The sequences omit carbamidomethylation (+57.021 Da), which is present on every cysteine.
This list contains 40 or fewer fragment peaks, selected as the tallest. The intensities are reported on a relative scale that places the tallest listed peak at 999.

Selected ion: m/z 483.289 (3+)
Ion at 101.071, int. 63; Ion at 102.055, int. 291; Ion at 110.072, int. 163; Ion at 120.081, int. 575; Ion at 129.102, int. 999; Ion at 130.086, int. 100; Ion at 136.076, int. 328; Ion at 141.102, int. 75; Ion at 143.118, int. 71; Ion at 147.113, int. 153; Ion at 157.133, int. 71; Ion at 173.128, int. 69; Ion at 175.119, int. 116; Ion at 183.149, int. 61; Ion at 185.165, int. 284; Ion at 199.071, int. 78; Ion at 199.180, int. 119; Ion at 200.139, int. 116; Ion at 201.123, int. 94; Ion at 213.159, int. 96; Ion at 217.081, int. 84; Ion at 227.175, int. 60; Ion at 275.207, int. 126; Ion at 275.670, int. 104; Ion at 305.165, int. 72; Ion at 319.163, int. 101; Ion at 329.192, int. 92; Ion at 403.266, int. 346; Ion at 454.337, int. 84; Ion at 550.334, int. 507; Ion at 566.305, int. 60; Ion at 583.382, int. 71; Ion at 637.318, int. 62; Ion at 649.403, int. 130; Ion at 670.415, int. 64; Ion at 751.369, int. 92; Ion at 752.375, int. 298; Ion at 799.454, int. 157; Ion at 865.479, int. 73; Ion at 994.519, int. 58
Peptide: KVLLESEVFGAKK, almost certain
Mods: none
Backbone bonds with an ion: 8 of 12
Protein match: ATP synthase subunit b, chloroplastic (atpF, A0T0E9)
Location: 101-113
Protein's organism: Phaeodactylum tricornutum
Observed mass: 1446.845 Da
Stretches of unproven order: K1-L4, G10-A11
Fragment annotation: 147.113: y1 | 275.207: y2 | 403.266: y4 | 550.334: y5 | 275.670: y5 2+ | 649.403: y6 | 865.479: y8 | 994.519: y9 | 454.337: b4 | 583.382: b5 | 670.415: b6 | 799.454: b7 | 129.102: y1-H2O | 130.086: y1-NH3 | 102.055: imm. E | 120.081: imm. F

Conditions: The sample derives from Phaeodactylum tricornutum. The study follows the in vivo localisation of fluorescently tagged iron starvation induced proteins in the diatom Phaeodactylum tricornutum under different iron sources and iron status. A global proteomic analysis compared iron-deficient cells with iron-deficient cells exposed to the siderophore-analogue gallium-desferrichrome (Ga(III)-DFCH) to identify cellular responses to siderophores. Experimental condition: material: cells. The digestion used trypsin. What were the spectra measured on? Q Exactive Plus.